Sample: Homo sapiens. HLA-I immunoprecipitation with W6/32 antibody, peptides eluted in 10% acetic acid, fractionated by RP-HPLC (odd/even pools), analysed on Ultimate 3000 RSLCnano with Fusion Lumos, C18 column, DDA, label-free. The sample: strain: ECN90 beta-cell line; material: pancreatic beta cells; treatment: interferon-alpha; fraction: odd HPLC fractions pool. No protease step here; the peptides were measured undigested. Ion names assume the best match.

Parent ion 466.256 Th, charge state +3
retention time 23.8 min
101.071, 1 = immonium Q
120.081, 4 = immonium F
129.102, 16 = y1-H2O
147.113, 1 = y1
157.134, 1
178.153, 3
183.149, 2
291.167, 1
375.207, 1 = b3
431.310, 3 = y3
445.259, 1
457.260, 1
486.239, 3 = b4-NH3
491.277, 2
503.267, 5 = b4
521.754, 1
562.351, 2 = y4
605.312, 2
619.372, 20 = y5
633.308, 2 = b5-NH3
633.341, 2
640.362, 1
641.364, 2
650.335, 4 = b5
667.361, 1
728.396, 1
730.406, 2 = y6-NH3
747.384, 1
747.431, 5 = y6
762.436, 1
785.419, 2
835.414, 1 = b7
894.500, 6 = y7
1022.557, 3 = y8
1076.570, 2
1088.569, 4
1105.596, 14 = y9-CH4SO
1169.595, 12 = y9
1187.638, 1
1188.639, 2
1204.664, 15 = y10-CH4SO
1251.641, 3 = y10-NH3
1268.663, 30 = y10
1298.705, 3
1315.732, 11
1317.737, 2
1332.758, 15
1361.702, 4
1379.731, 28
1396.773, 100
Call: KVM[+15.9949]QFQGMKRK
Confidence: 99%
Next best: none in contention
Modified residues: oxidation on M3; Chemical formula: C60H105N19O15S2; Theoretical neutral mass: 1395.7479 Da; Intensity explained: 44%; Bond coverage: 9 of 10; Organism: Homo sapiens; Neutral mass: 1395.746 Da; Order not fixed by the main ion series: K9-R10